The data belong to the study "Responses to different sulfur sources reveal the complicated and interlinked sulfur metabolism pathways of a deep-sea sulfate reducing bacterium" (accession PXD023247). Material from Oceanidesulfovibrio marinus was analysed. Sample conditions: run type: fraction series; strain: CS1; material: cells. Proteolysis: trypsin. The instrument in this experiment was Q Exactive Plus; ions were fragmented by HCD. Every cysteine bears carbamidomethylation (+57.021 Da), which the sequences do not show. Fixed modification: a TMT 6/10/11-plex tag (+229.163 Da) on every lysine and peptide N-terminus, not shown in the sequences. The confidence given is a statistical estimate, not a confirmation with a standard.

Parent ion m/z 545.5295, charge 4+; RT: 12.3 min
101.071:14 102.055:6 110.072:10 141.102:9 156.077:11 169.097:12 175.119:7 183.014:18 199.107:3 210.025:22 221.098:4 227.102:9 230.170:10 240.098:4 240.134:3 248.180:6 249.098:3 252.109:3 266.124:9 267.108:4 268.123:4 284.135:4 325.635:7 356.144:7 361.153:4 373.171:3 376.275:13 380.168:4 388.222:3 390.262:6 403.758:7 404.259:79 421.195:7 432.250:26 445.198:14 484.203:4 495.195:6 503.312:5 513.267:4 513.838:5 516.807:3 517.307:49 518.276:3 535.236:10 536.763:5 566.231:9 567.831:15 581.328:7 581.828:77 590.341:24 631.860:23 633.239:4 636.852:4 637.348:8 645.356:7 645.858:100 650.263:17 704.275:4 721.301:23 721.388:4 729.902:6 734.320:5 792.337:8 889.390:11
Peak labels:
ion	m/z
imm Q	101.071
imm E	102.055
imm H	110.072
int(PA-CO)	141.102
y1	156.077
int(PA)	169.097
int(PE-CO)	199.107
int(PE)	227.102
tag ion	230.170
int(PAA)	240.134
int(NH)	252.109
y2-H2O	266.124
y2-NH3	267.108
y4 2+	268.123
y2	284.135
y5 2+	325.635
int(PEE)	356.144
y6 2+	361.153
int(NHQ)	380.168
b3 2+	404.259
y3	421.195
y8 2+	445.198
int(PEEQ)	484.203
int(N(deam)NHQ)	495.195
b5 2+	517.307
y4	535.236
b6 2+	581.828
y5-NH3	633.239
b7-H2O 2+	636.852
b7-NH3 2+	637.348
b7 2+	645.858
y5	650.263
y6-NH3	704.275
y6	721.301
b9-NH3 2+	721.388
b9 2+	729.902
y7	792.337
y8	889.390
Interpretation: GYKPEEQPAAN(deam)NHQH [90%] / GYKPEEQPAANN(deam)HQH [5%]
PTMs: deamidation on N11; Molecular formula: C89[13C]8H145N25[15N]2O30; Calculated monoisotopic mass: 2178.0860 Da; Mass error: +1.3 ppm; Backbone bonds with an ion: 11 of 14; From protein: Lon protease (lon, A0ABX6NC79); Taxon: Oceanidesulfovibrio marinus; Neutral mass: 2178.089 Da; Residues the ladder does not order: G1-K3, P4-E5